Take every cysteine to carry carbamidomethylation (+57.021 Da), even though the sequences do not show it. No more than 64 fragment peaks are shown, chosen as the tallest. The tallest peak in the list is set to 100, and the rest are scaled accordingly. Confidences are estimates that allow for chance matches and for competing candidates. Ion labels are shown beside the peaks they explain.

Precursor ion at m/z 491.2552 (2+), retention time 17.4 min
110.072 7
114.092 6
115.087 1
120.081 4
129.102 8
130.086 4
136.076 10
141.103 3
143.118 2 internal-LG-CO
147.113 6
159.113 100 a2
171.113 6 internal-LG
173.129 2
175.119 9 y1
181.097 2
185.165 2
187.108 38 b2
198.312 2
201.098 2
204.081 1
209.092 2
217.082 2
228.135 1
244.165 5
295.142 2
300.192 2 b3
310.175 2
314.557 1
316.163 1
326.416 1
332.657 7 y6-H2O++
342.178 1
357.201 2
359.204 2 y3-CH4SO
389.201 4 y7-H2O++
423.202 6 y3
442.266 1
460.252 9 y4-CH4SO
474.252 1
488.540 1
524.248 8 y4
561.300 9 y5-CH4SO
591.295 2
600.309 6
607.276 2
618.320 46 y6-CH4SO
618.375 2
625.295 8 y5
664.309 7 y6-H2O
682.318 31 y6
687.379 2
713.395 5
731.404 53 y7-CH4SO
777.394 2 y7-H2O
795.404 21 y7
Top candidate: SVLGTTTM(+15.99)R
How sure: 99%
Mods: oxidation on M8
Theoretical neutral mass: 980.4961 Da
Matched intensity: 78%
Bonds covered: 6 of 8
Source protein: Mucin-5B (MUC5B, Q9HC84)
Organism: Homo sapiens

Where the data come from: Sample organism: Homo sapiens. Experimental condition: material: sputum. Proteins were proteolysed with trypsin. Instrument: Q Exactive HF.